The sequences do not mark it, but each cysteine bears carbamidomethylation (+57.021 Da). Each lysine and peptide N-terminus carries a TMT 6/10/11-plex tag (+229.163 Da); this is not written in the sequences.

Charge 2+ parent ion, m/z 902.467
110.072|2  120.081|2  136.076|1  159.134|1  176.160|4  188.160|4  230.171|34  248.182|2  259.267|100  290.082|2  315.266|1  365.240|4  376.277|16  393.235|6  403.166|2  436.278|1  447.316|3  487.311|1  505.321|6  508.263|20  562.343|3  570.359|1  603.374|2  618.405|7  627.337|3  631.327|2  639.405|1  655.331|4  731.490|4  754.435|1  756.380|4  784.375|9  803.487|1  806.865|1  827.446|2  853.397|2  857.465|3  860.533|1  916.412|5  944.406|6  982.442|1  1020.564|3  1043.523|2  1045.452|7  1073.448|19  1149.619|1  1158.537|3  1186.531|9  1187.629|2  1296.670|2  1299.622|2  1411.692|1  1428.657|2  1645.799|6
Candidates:
1) YDFECEILEK	firm
Modified residues: only the fixed ones; Calculated mass: 1802.9166 Da; Intensity explained: 55%; Cleavages seen: 9 of 9; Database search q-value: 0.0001; Organism: Bacillus subtilis; Measured neutral mass: 1802.919 Da; Stretches of unproven order: none
Labelled peaks:
110.072|2[?]  120.081|2[imm(F)]  136.076|1[imm(Y)]  159.134|1[?]  176.160|4[?]  188.160|4[?]  230.171|34[intact tag]  248.182|2[?]  259.267|100[?]  290.082|2[?]  315.266|1[?]  365.240|4[a1+]  376.277|16[y1+]  393.235|6[b1+]  403.166|2[int(CEI)]  436.278|1[?]  447.316|3[?]  487.311|1[y2-H2O+]  505.321|6[y2+]  508.263|20[b2+]  562.343|3[?]  570.359|1[?]  603.374|2[?]  618.405|7[y3+]  627.337|3[a3+]  631.327|2[?]  639.405|1[?]  655.331|4[b3+]  731.490|4[y4+]  754.435|1[?]  756.380|4[a4+]  784.375|9[b4+]  803.487|1[?]  806.865|1[?]  827.446|2[?]  853.397|2[?]  857.465|3[?]  860.533|1[y5+]  916.412|5[a5+]  944.406|6[b5+]  982.442|1[?]  1020.564|3[y6+]  1043.523|2[?]  1045.452|7[a6+]  1073.448|19[b6+]  1149.619|1[?]  1158.537|3[a7+]  1186.531|9[b7+]  1187.629|2[?]  1296.670|2[y8+]  1299.622|2[b8+]  1411.692|1[y9+]  1428.657|2[b9+]  1645.799|6[?]

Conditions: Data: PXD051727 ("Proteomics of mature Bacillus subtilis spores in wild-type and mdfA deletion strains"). Sample origin: Bacillus subtilis PY79. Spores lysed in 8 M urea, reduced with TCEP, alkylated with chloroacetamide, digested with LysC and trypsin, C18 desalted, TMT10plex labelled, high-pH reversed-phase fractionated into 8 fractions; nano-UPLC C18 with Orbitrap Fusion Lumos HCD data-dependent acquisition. Recorded for this sample: strain: PY79; material: mature spores; extract: high pH reversed-phase peptide fraction; fraction: 3. The digesting enzyme was trypsin.